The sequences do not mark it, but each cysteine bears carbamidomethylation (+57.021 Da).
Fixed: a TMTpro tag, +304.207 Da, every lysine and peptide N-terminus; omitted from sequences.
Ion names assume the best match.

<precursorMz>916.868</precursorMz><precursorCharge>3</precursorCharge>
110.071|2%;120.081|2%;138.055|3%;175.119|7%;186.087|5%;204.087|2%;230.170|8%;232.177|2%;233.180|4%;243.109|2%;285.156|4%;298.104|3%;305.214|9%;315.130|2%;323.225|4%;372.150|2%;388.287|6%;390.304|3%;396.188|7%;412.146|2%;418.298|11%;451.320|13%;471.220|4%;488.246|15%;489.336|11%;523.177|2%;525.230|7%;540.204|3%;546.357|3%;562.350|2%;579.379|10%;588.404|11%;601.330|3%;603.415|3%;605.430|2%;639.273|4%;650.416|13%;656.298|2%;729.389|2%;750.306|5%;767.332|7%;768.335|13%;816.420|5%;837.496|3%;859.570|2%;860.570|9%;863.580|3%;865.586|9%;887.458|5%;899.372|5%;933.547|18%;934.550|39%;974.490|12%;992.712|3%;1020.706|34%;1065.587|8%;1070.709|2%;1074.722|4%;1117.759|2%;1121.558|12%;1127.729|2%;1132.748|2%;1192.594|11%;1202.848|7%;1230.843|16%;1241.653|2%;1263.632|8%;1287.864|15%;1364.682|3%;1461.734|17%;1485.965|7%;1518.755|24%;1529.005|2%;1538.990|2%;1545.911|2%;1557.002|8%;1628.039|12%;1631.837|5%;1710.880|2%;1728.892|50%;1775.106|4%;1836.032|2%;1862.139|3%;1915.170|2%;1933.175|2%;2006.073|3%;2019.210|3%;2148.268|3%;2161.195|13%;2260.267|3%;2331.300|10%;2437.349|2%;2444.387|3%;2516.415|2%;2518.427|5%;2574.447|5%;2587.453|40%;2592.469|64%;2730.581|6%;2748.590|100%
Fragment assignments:
175.12 → y1
488.25 → y4
601.33 → y5
729.39 → y6
816.42 → y7
887.46 → y8
974.49 → y9
1121.56 → y10
1192.59 → y11
1263.63 → y12
1364.68 → y13
1461.73 → y14
1518.76 → y15
1631.84 → y16
1728.89 → y17
2161.20 → y18
2260.27 → y19
2331.30 → y20
418.30 → b1
489.34 → b2
588.40 → b3
1020.71 → b4
1117.76 → b5
1230.84 → b6
1287.86 → b7
1485.97 → b9
1557.00 → b10
1628.04 → b11
1775.11 → b12
1862.14 → b13
1933.18 → b14
2148.27 → b16
471.22 → y4-NH3
1710.88 → y17-H2O
1538.99 → b10-H2O
1915.17 → b14-H2O
390.30 → a1
992.71 → a4
1202.85 → a6
1529.01 → a10
2748.59 → parent
603.42 → int AVK
120.08 → immonium F
305.21 → cleaved tag
Peptide matches:
* LAVKPLGPTAAFSASQIPSER [near certain, 99%]
Modifications: only the fixed ones
Molecular formula: C112[13C]14H208N28[15N]4O35
Monoisotopic mass: 2747.5831 Da
Explained intensity: 56%
Bonds covered: 18 of 20
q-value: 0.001
Source protein: Phosphatidylinositol 4-phosphate 5-kinase type-1 gamma (Pip5k1c, Q5I6B8)
Protein's organism: Rattus norvegicus
Peptide ends: one end was not made by the enzyme
Order taken from the database: P18-E20

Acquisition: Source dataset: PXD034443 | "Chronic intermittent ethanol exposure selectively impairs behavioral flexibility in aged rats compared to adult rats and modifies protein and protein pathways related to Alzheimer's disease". The sample material stems from Rattus norvegicus. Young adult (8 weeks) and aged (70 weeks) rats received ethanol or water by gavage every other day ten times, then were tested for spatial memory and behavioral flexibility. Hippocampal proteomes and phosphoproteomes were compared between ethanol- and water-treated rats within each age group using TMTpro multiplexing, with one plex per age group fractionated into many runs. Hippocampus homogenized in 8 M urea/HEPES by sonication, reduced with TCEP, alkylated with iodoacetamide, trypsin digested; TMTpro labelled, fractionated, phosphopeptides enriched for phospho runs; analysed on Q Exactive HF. Digested with trypsin. Run on Q Exactive HF.